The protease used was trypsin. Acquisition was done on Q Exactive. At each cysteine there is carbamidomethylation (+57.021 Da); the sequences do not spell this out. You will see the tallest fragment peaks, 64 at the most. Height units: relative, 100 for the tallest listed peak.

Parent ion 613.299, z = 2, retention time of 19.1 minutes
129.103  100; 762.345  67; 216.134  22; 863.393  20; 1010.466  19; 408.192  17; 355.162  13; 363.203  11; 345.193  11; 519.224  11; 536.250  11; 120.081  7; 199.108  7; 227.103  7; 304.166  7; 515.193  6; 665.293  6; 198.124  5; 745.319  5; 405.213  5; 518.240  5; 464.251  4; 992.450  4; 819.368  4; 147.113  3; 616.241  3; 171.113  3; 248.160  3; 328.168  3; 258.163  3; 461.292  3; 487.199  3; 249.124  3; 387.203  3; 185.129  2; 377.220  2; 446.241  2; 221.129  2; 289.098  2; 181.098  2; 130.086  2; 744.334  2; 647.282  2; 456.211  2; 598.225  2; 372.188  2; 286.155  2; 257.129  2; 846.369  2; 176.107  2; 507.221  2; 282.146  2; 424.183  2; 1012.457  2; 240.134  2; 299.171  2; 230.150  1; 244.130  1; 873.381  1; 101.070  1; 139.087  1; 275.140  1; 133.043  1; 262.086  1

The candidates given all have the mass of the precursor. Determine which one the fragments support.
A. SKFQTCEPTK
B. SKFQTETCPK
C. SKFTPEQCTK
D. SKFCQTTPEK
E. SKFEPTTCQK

Candidate C.

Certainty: 99%
Annotated peaks:
- y1, 147.113
- y2, 248.160
- y3, 408.192
- y4, 536.250
- y5, 665.293
- y6, 762.345
- y7, 863.393
- y8, 1010.466
- b2, 216.134
- b3, 363.203
- b4, 464.251
- y1-18, 129.103
- y1-17, 130.086
- y2-18, 230.150
- y4-18, 518.240
- y4-17, 519.224
- y5-18, 647.282
- y6-18, 744.334
- y6-17, 745.319
- y7-17, 846.369
- y8-18, 992.450
- b2-18, 198.124
- b2-17, 199.108
- b3-18, 345.193
- b4-18, 446.241
- internal FT-28, 221.129
- internal PE, 227.103
- internal FT, 249.124
- internal CT, 262.086
- internal QC, 289.098
- internal PEQ, 355.162
- internal KFT, 377.220
- internal TPEQ, 456.211
- internal PEQC, 515.193
- internal PEQCT, 616.241
- immonium Q, 101.070
- immonium F, 120.081
- immonium C(cam), 133.043